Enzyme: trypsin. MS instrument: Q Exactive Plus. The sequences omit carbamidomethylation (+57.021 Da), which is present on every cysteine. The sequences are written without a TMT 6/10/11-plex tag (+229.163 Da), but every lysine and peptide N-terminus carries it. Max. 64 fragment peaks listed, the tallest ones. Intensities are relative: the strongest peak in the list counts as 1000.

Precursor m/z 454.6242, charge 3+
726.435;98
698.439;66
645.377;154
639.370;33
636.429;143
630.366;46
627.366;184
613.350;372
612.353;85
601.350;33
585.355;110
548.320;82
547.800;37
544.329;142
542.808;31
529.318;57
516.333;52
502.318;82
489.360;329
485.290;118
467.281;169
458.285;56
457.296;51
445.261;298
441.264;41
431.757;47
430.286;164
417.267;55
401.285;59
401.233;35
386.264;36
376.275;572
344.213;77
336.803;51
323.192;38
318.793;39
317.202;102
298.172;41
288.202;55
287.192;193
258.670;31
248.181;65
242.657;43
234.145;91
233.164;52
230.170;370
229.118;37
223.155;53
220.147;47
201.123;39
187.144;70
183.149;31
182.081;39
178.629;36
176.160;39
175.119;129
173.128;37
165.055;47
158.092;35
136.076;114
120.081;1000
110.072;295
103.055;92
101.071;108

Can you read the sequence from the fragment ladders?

The neutral mass calculated from the precursor m/z 454.6242 and charge 3+ is 1360.851 Da.

Beginning at water plus a proton (19.018), read the y ions from the C-terminus:
y1 376.275: +357.257 = K(+229.16)
y2 489.360: +113.085 = L/I
y3 636.429: +147.069 = F
End of the y ladder to MH+: 725.43 = a gap (residues unknown)

b ions in order from the N-terminus, measured from a proton (1.007):
b1 287.192: +286.185 = G with the terminal +229.16
b3 485.290: +198.098 = a gap (could be P + T, in either order)
b4 613.350: +128.060 = Q
b5 726.435: +113.085 = L/I
From the final b ion to the whole peptide (MH+ minus water): 617.41 = a gap (residues unknown)

That gives G[198.098 Da]QLFLK; these steps do not settle the rest. L = Leu or Ile.

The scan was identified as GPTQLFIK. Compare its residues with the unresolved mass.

Gap 198.098 -> PT (198.100)
Calculated mass 1360.848 Da; observed 1360.851 Da.

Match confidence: very high
Fragment matches:
y1: 376.275
y2: 489.360
y3: 636.429
b1: 287.192
b3: 485.290
b4: 613.350
b5: 726.435
b3-H2O: 467.281
a3: 457.296
a4: 585.355
a5: 698.439
Imm-Q: 101.071
Imm-F: 120.081
whole tag: 230.170